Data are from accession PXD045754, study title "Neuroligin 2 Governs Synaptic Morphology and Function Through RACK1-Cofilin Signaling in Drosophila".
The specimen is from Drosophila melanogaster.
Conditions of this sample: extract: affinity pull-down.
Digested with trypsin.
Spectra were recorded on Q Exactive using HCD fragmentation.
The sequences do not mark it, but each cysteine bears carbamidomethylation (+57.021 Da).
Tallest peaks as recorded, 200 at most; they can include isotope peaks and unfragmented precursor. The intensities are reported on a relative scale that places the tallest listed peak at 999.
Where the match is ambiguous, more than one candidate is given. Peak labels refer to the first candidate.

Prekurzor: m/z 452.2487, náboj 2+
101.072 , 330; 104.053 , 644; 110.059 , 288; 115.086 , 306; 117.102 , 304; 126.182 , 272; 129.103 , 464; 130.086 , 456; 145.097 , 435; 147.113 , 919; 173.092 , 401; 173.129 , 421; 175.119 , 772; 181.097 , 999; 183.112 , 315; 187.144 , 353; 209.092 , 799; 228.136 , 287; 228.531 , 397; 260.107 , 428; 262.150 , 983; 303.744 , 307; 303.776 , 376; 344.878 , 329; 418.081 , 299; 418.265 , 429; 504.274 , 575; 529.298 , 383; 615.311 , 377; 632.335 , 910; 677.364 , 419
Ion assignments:
m/z 175.12: y1 +R
m/z 262.15: y2 +S
m/z 504.27: y4 +LE
m/z 632.34: y5 +Q
m/z 173.09: b2 +AT
m/z 615.31: y5-NH3
m/z 145.10: a2
m/z 101.07: immonium Q
Sequence: ATVQLESR (0.98)
PTMs: none
Chemical formula: C37H66N12O14
Matched intensity: 32%
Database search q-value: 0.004
Protein: Mitochondrial import inner membrane translocase subunit Tim21 (Dmel\CG7382, Q9VMR0)
Residues whose order the peaks leave open: A1-T2, L5-E6